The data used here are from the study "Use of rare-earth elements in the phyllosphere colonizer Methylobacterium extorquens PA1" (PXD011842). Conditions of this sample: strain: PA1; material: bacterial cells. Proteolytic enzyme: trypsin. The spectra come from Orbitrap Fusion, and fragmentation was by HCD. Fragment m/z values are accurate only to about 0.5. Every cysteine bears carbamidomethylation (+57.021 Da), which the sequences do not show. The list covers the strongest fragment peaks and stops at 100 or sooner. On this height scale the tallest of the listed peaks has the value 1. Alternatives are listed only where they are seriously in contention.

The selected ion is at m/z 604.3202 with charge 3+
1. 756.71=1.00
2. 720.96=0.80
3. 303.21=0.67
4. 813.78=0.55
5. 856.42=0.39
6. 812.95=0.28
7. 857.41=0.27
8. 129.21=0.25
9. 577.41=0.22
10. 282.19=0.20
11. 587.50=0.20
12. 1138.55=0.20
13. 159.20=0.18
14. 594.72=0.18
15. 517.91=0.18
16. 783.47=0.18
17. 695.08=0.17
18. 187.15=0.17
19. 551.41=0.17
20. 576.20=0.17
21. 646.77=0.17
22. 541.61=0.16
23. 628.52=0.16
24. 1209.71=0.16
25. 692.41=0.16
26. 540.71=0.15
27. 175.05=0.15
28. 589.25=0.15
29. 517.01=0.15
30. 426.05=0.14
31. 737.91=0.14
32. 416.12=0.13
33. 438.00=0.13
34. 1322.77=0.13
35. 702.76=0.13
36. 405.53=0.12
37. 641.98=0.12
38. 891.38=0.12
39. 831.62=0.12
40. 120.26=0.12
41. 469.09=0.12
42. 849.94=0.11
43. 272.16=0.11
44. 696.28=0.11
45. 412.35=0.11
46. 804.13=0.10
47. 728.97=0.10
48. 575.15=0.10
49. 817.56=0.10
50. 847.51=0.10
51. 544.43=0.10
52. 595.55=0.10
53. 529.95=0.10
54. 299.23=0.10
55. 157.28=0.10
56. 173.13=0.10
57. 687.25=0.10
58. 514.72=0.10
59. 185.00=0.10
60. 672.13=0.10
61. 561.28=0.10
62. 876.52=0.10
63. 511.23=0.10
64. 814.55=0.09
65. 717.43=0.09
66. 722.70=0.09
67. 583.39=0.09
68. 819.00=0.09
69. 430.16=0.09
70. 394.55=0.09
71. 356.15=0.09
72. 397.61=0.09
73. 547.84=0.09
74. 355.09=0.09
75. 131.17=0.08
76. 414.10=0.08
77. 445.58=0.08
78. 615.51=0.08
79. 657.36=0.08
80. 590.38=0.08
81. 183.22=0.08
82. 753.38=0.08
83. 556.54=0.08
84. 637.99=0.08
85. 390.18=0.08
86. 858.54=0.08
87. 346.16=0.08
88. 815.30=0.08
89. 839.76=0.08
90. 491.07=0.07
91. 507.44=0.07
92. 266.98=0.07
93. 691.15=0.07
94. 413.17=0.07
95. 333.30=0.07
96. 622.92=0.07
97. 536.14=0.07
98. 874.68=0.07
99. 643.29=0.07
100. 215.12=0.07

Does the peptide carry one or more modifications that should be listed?
The answer is no.

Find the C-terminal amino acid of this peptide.
Residue: arginine (R).

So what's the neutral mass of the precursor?
From (m/z − 1.00728) × 3 we get 1809.939 Da.

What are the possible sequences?
VSLAGTSYRPFDVDKR (0.99)

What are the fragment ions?
immonium F at 120.26, a(2) at 159.20, y(1) at 175.05, b(2) at 187.15, a(3) at 272.16, b(3)-H2O at 282.19, y(2) at 303.21, b(6)-H2O at 511.23, y(8)^2 or b(10)^2 at 517.01, y(10)^2 at 641.98, y(11)^2 at 692.41, y(12)^2 at 720.96, y(13)^2 at 756.71, y(14)^2 at 812.95, b(15)^2 at 819.00, y(15)^2 at 856.42, y(7) at 876.52

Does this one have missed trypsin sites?
1 found, after K15.